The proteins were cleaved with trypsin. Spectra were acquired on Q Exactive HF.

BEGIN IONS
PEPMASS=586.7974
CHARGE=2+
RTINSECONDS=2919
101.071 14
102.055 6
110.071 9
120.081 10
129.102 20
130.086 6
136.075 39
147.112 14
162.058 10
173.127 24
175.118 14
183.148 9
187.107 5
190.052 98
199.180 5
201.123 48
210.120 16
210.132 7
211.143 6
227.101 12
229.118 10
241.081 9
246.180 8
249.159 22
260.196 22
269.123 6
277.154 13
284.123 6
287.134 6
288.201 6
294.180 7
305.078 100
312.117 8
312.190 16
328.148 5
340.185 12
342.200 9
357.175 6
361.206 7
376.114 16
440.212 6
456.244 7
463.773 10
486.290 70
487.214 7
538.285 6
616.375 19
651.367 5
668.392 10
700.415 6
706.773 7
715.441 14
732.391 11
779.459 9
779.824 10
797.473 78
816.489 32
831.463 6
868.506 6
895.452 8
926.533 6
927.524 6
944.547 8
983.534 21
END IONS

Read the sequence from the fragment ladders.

At charge 2+, a precursor m/z of 586.7974 gives a neutral mass of 1171.580 Da.

y series read C-terminus first; origin at water plus a proton (19.018):
y1 147.112: +128.094 = K
y2 260.196: +113.084 = L/I
y4 486.290: +226.094 = perhaps E + P (order unknown)
y6 700.415: +214.125 = perhaps L/I + T (order unknown)
y7 797.473: +97.058 = P
y8 868.506: +71.033 = A
y9 983.534: +115.028 = D
The last y ion falls 189.05 short of MH+, which corresponds to M(+15.99) with the terminal +42.01

For the b series, read from the N-terminus and start from a proton (1.007):
b1 190.052: +189.045 = M(+15.99) with the terminal +42.01
b2 305.078: +115.026 = D
b3 376.114: +71.036 = A

The steps fix [+42.0106]-M[+15.9949]DAP[214.125][226.094]LK, where a mass stands for residues that they leave open. Leu and Ile weigh the same, so both are written L.

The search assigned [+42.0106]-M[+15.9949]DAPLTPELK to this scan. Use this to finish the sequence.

The gap of 214.125 is LT, calculated 214.132.
The gap of 226.094 is PE, calculated 226.095.
The peptide's calculated mass is 1171.579 Da.

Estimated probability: 0.99
Peaks accounted for:
b(2)+	305.08
b(1)+	190.05
y(7)+	797.47
y(4)+	486.29
y(2)+	260.20
y(9)+	983.53
y(1)-H2O+	129.10
b(3)+	376.11
internal-PLT	312.19
y(1)+	147.11
internal-PEL	340.19
internal-PE	227.10
a(1)+	162.06
y(7)-H2O+	779.46
internal-PL-CO	183.15
b(2)-CH4SO+	241.08
y(6)-NH3++	342.20
b(3)-CH4SO+	312.12
internal-PLT-H2O	294.18
y(8)+	868.51
internal-DAP	284.12
y(1)-NH3+	130.09
imm E	102.06
internal-PL	211.14
y(6)+	700.42
internal-PLTPE	538.29
internal-TPE	328.15
internal-PLTPEL	651.37